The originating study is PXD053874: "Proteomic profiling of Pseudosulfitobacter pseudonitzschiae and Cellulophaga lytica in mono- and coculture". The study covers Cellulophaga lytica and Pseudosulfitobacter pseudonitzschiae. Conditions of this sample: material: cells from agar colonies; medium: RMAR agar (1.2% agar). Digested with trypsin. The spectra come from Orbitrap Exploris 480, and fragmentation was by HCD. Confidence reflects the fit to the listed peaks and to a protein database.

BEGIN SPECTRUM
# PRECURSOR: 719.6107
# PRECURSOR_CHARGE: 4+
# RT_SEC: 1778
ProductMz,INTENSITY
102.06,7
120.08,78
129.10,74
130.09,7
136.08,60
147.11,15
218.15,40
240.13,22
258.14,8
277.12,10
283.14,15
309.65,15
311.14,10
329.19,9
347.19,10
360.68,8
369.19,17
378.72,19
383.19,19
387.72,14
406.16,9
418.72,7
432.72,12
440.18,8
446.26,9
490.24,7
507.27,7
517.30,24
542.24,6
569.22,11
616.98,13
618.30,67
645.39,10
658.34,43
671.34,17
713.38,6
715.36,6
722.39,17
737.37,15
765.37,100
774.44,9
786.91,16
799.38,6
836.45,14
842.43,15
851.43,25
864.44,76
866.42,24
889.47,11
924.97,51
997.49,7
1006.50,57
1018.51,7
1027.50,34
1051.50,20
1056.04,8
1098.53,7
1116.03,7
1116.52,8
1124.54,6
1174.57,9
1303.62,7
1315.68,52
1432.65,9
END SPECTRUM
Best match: ARDFQFVYFEEKPSLEDEKAVEAK - 0.99
Modifications: none | Elemental formula: C131H195N31O42 | Matched intensity: 92% | Bonds covered: 18 of 23 | From protein: Periplasmic chaperone PpiD (Celly_0796, F0RCF1) | Protein positions: 236-259 | Species: Cellulophaga lytica | Order not fixed by the main ion series: A1-F4, P13-L15
Peaks accounted for:
imm. E	102.06
imm. F	120.08
y1-H2O	129.10
y1-NH3	130.09
imm. Y	136.08
y1	147.11
y2	218.15
EK-H2O internal	240.13
EK internal	258.14
FE internal	277.12
YF-CO internal	283.14
b5^2	309.65
YF internal	311.14
y3-H2O	329.19
y3	347.19
y7-H2O^2	378.72
b6^2	383.19
y7^2	387.72
FEE internal	406.16
b7^2	432.72
YFE internal	440.18
y4	446.26
b4	490.24
y5	517.30
PSLED internal	542.24
YFEE internal	569.22
y16^3	616.98
b5	618.30
y6	645.39
y12^2	658.34
y17^3	671.34
y13-H2O^2	713.38
y13^2	722.39
a6	737.37
b6	765.37
y7	774.44
y14^2	786.91
a7	836.45
y15-H2O^2	842.43
y15^2	851.43
b7	864.44
y8	889.47
y16^2	924.97
y17-H2O^2	997.49
y17^2	1006.50
y9	1018.51
b8	1027.50
b17^2	1051.50
y18^2	1056.04
b9	1174.57
b10	1303.62
y12	1315.68
b11	1432.65